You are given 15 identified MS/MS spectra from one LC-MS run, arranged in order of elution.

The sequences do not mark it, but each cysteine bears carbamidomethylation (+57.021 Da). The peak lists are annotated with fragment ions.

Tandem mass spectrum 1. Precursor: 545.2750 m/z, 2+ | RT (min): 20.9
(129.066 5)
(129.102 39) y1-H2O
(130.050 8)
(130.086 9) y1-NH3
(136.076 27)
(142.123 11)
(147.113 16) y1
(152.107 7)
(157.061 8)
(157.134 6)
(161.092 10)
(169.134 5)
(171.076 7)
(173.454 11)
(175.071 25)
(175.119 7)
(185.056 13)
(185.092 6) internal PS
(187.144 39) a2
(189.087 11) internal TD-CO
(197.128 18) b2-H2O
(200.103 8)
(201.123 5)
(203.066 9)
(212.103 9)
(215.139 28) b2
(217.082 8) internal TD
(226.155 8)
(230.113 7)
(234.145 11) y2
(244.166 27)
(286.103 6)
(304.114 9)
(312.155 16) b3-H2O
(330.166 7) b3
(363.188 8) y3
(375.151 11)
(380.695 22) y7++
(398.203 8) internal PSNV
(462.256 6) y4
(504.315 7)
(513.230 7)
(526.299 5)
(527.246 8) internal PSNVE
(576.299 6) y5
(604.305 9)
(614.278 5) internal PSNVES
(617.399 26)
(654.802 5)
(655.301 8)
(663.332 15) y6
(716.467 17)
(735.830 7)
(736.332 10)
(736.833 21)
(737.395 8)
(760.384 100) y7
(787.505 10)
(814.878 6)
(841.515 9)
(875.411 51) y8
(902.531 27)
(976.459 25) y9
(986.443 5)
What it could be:
* LTDPSNVESK | very strong, 99%

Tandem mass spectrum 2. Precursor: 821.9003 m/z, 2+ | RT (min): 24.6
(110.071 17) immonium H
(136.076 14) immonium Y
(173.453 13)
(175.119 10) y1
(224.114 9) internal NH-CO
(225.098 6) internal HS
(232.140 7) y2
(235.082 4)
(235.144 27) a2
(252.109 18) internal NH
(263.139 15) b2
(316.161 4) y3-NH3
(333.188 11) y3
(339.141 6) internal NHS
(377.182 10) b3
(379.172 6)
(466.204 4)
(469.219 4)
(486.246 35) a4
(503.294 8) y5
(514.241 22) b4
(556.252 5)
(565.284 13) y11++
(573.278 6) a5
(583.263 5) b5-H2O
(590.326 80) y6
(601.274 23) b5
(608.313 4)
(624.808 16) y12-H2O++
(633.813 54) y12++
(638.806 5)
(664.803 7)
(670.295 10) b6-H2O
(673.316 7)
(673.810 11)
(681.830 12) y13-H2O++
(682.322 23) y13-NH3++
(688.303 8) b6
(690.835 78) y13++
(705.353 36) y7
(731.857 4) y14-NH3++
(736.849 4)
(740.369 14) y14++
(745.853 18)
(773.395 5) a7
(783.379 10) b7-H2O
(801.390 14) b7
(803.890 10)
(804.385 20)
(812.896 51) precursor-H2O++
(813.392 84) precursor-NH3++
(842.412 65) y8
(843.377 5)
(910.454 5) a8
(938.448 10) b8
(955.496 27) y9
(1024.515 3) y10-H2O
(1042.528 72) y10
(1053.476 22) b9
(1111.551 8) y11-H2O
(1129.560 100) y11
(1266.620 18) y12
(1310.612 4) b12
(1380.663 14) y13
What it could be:
* YVNHSSLHDSGLTGR | very strong, 99%

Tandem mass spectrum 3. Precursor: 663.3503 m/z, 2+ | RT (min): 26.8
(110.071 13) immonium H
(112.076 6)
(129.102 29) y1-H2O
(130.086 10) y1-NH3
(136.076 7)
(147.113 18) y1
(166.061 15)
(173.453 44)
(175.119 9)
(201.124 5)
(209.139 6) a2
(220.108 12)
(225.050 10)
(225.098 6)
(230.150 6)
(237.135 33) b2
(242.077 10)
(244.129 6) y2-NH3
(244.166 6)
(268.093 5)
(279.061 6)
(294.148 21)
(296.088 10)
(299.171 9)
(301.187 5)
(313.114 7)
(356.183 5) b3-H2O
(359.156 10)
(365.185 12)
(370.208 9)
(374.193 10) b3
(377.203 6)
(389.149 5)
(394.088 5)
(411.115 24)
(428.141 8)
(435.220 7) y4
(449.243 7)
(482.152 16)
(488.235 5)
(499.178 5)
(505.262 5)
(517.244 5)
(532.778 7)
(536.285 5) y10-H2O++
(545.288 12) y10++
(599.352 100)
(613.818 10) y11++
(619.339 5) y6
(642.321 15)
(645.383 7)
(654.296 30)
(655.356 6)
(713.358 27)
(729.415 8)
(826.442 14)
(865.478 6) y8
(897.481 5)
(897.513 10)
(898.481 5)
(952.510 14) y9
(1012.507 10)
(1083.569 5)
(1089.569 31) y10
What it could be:
* VHHSFVALSSNK | very strong, 99%

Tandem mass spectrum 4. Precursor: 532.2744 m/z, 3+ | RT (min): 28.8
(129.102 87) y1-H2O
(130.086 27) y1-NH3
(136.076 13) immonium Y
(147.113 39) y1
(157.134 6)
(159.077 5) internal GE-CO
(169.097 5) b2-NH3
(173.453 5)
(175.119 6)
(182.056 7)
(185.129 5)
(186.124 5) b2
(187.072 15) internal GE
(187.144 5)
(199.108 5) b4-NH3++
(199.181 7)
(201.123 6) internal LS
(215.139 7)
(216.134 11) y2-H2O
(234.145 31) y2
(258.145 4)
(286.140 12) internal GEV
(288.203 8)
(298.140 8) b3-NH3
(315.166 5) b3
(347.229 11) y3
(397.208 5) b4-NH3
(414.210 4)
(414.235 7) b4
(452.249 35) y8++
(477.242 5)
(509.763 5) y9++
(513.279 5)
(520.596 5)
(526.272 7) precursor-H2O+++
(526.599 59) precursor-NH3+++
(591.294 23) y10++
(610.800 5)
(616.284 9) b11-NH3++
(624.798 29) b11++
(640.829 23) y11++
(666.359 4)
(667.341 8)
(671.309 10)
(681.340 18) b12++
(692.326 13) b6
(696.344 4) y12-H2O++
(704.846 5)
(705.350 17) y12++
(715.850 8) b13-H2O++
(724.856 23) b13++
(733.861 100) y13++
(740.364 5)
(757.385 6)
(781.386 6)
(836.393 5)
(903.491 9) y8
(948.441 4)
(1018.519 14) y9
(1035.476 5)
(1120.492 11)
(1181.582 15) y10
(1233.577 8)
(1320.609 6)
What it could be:
* KGEVYDAERAELSK | very strong, 99%

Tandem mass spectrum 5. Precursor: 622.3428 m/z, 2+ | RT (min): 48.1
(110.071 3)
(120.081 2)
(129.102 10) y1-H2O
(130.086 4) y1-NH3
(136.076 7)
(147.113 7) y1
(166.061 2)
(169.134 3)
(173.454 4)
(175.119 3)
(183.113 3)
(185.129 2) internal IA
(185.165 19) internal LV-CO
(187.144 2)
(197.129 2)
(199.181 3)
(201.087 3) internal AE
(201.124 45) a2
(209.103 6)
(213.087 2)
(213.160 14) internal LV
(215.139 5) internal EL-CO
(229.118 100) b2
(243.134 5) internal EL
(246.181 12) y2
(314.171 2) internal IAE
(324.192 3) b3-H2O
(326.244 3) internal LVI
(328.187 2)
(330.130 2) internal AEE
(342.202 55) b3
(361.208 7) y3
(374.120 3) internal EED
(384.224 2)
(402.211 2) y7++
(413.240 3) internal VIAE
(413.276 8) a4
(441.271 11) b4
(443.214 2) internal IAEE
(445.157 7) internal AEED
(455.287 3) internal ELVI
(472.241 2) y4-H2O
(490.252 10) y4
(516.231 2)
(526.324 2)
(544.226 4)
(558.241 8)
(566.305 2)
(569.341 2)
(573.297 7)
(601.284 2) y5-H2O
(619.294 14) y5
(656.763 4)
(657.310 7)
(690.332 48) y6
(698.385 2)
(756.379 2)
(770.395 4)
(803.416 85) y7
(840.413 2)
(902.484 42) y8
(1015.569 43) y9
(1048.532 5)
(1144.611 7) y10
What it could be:
* VELVIAEEDVK | very strong, 99%

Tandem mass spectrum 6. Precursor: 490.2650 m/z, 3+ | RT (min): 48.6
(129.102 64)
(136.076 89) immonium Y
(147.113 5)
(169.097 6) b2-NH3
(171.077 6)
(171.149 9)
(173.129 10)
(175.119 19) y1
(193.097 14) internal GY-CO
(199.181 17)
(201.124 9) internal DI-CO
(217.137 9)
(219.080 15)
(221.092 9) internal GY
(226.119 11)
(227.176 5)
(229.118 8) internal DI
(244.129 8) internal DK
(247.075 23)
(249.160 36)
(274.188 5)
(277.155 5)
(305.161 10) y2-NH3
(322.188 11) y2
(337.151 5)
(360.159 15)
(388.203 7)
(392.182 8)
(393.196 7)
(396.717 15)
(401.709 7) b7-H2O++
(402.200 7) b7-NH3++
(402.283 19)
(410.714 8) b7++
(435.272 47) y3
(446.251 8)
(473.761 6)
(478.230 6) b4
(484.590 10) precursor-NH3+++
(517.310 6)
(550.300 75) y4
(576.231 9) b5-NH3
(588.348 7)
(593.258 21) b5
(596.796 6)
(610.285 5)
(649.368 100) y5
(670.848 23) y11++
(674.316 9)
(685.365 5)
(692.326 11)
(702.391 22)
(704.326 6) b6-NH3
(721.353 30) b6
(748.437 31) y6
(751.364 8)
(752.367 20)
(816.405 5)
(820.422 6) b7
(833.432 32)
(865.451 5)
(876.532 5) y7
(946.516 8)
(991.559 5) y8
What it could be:
* KGYEDKVVDIFR | very strong, 99%
Looks chimeric with: YLDMIMNADVRK [z=3] - y1 147.113, b2 277.155, b3 392.182, y3 402.283, y4 517.310, y5 588.348, y6 702.391, y7 833.432, y8 946.516

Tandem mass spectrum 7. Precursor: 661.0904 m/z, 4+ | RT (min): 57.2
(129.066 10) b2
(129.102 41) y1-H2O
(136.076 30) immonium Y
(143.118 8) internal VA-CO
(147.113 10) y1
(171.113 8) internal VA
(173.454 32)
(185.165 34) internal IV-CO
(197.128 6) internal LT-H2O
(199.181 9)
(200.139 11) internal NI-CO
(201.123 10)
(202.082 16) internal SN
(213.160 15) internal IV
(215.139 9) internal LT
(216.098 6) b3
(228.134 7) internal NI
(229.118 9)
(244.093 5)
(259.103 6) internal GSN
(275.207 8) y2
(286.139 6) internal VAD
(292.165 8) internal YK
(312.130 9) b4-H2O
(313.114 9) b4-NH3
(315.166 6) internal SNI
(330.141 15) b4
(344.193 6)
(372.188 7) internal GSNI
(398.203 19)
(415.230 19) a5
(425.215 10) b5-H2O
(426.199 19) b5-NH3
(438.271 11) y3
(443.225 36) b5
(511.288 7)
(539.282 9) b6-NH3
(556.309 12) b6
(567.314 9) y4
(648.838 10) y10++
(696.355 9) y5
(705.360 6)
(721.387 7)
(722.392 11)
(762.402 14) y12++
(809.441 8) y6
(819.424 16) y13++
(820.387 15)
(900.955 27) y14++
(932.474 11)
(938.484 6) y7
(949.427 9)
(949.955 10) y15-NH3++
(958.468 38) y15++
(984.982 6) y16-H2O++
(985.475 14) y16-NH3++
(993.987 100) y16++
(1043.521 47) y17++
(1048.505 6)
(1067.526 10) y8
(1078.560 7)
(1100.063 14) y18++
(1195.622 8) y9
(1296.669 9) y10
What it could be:
* AGSNIIVADYNNLTKEELEEYKK | very strong, 99%
Looks chimeric with: LDSYKPVEVEDAMNELK [z=3] - b2 229.118, y6 705.360, y7 820.387, b8 932.474, y8 949.427, y9 1048.505

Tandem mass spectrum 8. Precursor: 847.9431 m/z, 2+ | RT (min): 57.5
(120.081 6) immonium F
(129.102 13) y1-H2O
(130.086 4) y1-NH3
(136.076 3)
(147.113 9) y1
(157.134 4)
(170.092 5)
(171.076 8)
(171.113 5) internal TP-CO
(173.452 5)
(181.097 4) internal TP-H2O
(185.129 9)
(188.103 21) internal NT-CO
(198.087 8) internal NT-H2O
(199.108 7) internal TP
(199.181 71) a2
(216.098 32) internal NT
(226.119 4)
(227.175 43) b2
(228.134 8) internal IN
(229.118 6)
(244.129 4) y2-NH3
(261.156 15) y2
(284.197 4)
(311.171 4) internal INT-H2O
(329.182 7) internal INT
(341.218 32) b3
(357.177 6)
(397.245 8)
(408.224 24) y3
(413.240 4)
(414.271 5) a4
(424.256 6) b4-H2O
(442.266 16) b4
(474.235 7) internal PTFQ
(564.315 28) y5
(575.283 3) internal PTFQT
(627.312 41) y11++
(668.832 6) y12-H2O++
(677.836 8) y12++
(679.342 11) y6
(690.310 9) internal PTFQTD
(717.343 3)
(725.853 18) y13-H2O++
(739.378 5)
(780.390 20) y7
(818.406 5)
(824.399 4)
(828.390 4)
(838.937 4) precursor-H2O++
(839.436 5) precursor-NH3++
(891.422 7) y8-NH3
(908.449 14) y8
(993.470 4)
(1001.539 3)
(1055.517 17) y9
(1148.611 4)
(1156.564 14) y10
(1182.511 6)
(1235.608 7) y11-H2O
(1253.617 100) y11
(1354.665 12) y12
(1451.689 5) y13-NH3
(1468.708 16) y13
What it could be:
* LINTPTFQTDGVFNK | very strong, 99%
Looks chimeric with: ALVEVNDEAGFEAMAK [z=2] - b2 185.129, b3 284.197, b4 413.240, y8 824.399, y11 1182.511

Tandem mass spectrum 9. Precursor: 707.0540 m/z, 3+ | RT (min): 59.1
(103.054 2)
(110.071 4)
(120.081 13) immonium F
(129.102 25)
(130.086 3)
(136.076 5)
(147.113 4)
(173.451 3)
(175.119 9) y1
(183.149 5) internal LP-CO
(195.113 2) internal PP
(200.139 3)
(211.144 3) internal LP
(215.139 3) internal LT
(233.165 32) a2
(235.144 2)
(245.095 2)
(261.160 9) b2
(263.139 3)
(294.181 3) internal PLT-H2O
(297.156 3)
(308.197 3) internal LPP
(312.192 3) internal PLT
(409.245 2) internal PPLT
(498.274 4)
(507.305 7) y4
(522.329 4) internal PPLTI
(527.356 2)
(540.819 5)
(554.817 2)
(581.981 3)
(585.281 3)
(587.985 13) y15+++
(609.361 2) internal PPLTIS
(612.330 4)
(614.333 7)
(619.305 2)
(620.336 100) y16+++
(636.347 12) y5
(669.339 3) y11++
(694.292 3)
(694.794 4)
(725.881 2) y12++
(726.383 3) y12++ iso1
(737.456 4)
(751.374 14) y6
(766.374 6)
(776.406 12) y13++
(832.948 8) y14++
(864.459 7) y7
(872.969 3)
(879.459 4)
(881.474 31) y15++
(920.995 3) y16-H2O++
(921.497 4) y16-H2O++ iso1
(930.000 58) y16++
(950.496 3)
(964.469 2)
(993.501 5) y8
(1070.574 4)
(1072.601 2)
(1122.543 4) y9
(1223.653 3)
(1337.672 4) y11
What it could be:
* FLPPLTISKEEIDEGFKR | very strong, 99%

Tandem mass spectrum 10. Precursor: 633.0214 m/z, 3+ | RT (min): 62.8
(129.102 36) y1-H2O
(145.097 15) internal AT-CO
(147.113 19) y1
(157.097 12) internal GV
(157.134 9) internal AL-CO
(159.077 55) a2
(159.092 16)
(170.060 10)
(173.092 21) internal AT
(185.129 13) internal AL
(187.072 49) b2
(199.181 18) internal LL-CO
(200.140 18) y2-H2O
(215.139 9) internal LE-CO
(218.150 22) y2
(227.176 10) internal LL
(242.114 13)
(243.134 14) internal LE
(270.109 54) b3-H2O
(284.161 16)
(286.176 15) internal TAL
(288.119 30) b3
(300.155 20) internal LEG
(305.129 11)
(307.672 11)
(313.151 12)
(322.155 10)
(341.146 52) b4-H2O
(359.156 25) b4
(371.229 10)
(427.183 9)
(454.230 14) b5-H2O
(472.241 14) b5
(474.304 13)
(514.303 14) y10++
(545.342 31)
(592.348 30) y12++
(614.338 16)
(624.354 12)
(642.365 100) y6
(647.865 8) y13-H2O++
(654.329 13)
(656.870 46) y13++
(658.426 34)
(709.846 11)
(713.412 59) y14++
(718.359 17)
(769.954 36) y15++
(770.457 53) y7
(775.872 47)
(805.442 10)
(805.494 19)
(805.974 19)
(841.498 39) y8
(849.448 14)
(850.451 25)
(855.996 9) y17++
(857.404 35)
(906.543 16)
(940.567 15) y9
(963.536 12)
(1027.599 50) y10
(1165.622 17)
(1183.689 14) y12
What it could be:
* DATALLEGVSVAKPPMVAK | very strong, 99%

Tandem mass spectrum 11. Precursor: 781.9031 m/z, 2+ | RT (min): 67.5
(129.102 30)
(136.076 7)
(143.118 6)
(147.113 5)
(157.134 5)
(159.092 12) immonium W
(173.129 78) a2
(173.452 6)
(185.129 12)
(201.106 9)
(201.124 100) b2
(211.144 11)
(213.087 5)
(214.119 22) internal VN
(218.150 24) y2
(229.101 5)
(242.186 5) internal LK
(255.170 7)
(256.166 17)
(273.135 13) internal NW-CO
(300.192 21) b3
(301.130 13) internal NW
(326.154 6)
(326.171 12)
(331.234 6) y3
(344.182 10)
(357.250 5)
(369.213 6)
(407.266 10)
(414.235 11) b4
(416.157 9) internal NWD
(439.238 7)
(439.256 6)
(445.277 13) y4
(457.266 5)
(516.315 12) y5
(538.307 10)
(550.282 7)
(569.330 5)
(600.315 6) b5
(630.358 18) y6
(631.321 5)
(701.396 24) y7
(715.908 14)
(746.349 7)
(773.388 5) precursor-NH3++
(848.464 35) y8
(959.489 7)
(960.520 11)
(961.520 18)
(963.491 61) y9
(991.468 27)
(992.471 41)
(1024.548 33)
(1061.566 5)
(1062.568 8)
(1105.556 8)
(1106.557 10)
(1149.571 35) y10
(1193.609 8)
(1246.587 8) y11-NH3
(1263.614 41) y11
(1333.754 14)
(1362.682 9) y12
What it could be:
* SLVNWDFANANLKA | very strong, 99%

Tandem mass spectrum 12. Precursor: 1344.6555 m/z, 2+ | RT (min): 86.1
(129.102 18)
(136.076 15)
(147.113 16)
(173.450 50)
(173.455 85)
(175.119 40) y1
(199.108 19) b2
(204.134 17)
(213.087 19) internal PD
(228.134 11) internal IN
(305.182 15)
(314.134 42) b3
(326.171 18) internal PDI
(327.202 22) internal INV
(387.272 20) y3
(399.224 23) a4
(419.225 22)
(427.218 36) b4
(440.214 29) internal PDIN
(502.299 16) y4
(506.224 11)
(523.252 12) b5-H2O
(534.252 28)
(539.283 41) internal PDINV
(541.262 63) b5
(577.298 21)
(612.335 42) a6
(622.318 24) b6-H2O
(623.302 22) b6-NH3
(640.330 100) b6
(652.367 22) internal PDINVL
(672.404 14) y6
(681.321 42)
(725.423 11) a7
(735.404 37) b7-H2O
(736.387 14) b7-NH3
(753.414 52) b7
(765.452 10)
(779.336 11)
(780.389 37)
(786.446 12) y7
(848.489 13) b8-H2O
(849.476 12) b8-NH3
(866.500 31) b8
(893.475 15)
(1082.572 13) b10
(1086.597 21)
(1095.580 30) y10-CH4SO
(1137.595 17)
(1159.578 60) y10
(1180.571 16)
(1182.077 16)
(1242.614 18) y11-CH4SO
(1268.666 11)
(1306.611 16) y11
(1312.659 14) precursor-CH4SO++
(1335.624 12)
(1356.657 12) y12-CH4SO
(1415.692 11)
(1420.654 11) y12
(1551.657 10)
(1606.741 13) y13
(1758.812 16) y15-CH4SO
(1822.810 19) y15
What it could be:
* TPDINVLITDWNM(ox)PEM(ox)NGLDLVR | very strong, 99%

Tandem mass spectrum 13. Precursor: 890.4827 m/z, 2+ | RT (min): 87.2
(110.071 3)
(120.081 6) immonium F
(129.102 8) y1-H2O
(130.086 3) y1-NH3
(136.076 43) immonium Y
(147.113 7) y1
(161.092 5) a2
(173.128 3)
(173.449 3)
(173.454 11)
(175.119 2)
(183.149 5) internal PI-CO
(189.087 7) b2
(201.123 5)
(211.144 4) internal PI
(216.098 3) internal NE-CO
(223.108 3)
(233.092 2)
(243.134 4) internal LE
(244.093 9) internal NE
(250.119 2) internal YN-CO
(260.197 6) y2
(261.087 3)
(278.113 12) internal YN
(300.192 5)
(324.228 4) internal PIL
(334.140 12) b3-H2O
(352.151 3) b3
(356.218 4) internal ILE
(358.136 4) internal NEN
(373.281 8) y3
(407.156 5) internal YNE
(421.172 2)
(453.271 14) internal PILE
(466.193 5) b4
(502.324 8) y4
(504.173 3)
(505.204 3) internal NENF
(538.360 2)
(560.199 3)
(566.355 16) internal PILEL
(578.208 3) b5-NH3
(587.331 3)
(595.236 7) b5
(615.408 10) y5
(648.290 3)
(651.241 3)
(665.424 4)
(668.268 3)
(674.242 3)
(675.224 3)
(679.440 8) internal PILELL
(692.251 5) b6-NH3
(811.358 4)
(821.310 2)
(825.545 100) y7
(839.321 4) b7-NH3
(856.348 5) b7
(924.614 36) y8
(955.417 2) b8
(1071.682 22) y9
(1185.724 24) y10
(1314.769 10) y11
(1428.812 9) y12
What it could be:
* TSYNENFVPILELLK | very strong, 99%

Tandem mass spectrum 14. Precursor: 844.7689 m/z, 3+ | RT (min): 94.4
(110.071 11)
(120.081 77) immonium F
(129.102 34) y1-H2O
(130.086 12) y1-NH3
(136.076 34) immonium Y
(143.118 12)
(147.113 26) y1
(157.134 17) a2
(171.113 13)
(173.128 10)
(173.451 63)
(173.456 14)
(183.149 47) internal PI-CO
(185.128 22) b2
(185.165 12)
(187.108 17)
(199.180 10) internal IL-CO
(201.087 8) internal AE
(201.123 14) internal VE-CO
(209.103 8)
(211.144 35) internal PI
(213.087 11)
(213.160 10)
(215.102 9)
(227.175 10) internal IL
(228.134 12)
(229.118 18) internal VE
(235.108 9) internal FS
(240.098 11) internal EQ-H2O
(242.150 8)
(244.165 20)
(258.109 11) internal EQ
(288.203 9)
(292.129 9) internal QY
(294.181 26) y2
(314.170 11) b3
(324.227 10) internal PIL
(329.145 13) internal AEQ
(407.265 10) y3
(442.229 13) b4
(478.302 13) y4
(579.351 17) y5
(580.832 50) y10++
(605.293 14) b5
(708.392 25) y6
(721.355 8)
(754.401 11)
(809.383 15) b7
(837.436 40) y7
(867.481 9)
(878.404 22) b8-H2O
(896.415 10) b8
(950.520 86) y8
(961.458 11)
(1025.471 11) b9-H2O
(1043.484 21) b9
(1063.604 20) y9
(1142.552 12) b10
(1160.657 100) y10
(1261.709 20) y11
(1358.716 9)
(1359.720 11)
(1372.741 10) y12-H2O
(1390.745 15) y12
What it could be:
* IAEQYGFSFVETPILEETALFK | very strong, 99%

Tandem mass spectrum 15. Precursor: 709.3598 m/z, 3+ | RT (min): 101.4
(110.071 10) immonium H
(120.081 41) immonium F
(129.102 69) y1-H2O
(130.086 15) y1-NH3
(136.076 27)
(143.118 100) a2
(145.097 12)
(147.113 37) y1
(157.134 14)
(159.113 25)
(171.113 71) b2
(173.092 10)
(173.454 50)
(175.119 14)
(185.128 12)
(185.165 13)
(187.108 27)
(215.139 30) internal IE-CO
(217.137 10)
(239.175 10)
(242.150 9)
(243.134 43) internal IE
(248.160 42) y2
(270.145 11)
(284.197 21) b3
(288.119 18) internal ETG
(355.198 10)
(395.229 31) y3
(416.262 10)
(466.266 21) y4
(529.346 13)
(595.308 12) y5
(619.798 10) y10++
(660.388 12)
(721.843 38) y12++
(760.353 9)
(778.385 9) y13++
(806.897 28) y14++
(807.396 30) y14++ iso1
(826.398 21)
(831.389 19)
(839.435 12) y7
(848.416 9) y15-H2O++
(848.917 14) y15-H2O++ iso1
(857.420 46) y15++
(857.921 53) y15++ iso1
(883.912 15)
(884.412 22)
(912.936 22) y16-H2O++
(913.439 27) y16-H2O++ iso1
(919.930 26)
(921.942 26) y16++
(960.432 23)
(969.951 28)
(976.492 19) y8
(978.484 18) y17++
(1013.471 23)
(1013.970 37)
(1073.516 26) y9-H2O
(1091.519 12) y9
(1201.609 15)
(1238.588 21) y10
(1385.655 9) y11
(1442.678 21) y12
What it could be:
* AVIETGIGFFDHMLEAFTK | very strong, 99%
Looks chimeric with: VSTADTDAYKIEASYDFTK [z=3] - b2 187.108, y6 760.353, y7 831.389, y8 960.432, y10 1201.609

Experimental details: Species in the dataset: Sulfurospirillum multivorans and Sulfurospirillum cavolei NBRC 109482. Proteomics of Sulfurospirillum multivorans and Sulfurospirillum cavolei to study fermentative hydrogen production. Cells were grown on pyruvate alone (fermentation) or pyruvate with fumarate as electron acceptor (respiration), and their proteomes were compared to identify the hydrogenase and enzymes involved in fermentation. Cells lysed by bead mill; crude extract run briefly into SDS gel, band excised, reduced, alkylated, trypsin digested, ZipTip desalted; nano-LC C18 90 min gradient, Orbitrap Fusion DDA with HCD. Experimental condition: material: cells; extract: crude extract, short SDS gel cleanup. Digest: trypsin. Peptides were fragmented with HCD and the spectra were recorded on Orbitrap Fusion.